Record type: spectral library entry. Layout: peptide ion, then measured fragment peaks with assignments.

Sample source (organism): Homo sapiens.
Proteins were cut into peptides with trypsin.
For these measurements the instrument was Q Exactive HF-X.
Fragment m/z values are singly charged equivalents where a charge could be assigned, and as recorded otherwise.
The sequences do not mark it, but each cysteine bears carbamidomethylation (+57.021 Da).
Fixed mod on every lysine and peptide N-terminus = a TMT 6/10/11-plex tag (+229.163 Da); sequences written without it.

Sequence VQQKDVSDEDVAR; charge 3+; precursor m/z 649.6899
110.0712:4%,
112.0868:2% Imm-R-NH3,
114.0661:1%,
115.0865:1%,
116.0705:2%,
136.0758:1%,
158.0924:3% y1-NH3,
173.1496:2%,
175.1188:23% y1,
175.1562:2%,
188.1597:2%,
210.0255:1%,
229.1295:3% y2-NH3,
230.1700:30% whole tag,
246.1559:2% y2,
248.1810:2%,
262.1512:1%,
301.2432:5% a1,
328.1979:1% y3-NH3,
329.2381:7% b1,
345.2239:27% y3,
349.2430:2%,
376.2756:3%,
377.2374:5%,
436.2751:1%,
457.2979:3% b2,
460.2507:2% y4,
464.2701:3%,
565.3177:4%,
571.8453:1%,
585.3555:3% b3,
589.2938:16% y5,
593.3130:14%,
618.3297:14%,
622.3406:2%,
622.3751:2% b7(2+),
744.9095:3%,
766.4334:1%,
791.3519:1% y7,
793.4160:1% b10-NH3(2+),
801.4107:1%,
851.9592:3%,
887.5220:4%,
887.9711:2%,
890.4184:10% y8,
899.5126:1%,
901.5148:2%,
942.6104:2% b4,
949.5328:3%,
1005.4472:2% y9,
1057.6403:32% b5,
1143.5815:2%,
1156.7100:7% b6,
1183.6273:2%,
1200.6508:9%,
1233.6906:14%,
1358.7668:20% b8,
1445.7028:2%,
1446.7079:4%,
1602.8364:50% b10,
1619.8259:8%,
1631.8010:2%,
1637.8218:3%,
1718.8936:6%,
1772.9150:4%,
1775.9111:3%,
1789.8124:2%,
1791.9326:68%,
1792.8129:2%,
1930.0356:9%,
1947.0526:100% p,
1947.6522:6%
Match confidence: 99%